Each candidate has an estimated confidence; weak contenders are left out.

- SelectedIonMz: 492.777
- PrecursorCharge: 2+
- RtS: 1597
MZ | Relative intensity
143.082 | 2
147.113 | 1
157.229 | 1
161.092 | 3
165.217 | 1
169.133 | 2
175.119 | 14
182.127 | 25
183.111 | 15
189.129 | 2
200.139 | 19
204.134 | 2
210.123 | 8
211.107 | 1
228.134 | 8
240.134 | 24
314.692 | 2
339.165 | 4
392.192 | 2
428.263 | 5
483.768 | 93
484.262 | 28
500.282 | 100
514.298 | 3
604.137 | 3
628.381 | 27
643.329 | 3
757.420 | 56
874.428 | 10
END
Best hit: QVEKPVER
Probability: 95%
PTMs: none
Formula: C42H73N13O14
Intensity explained: 78%
Observed mass: 983.539 Da
Order not shown by the fragments: Q1-V2, P5-E7
Fragment ions: y4 (500.282) | parent-H2O²⁺ (483.768) | y6 (757.420) | parent-NH3²⁺ (484.262) | y5 (628.381) | a2 (200.139) | y1 (175.119) | b2-H2O (210.123) | b2 (228.134) | b3-H2O (339.165) | y5²⁺ (314.692) | b2-NH3 (211.107)

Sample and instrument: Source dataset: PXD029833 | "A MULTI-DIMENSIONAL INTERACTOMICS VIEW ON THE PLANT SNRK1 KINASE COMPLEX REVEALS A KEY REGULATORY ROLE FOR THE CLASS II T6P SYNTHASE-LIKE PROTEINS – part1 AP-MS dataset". The sample was sourced from Arabidopsis thaliana. Peptides were generated by digestion with trypsin.